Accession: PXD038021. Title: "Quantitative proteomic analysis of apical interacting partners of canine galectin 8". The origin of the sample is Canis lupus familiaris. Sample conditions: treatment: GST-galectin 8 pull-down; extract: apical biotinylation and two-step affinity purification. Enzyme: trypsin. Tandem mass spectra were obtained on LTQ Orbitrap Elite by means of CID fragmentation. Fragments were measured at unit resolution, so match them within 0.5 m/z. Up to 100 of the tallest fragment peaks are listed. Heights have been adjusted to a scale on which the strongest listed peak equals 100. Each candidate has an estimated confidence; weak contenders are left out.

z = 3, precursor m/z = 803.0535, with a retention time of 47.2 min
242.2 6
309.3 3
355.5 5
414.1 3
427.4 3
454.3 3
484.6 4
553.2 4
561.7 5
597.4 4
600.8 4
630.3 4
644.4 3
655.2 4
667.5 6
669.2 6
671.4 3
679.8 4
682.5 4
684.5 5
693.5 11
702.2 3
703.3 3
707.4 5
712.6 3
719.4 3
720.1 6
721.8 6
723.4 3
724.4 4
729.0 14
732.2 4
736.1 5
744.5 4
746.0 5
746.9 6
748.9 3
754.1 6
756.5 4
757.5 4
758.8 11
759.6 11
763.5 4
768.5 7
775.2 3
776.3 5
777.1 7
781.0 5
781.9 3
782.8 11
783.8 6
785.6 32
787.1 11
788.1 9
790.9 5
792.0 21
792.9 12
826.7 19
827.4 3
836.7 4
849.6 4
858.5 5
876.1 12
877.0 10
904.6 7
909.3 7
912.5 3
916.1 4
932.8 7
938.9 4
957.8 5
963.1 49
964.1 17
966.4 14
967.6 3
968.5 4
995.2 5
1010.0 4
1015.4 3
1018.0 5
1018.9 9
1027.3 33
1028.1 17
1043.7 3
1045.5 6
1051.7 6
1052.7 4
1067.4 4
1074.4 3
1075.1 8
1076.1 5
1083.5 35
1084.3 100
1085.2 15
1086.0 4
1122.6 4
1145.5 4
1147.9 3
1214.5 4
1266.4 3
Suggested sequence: LQIQC[Propionamide]VVEDDKVGTDM[Oxidation]LEER (very likely)
Calculated monoisotopic mass: 2406.1407 Da
Error: -0.8 ppm
Backbone bonds with an ion: 8 of 19
Organism: Canis lupus
Observed mass: 2406.139 Da
Stretches of unproven order: L1-Q2, V7-D10, K11-V12, G13-D15, M16-R20
Peak annotations: 242.2 b2 | 693.5 y5 | 756.5 b6 | 826.7 y14^2+ | 876.1 y15^2+ | 963.1 y16^2+ | 966.4 y8 | 1027.3 y17^2+ | 1083.5 y18^2+ | 1214.5 b10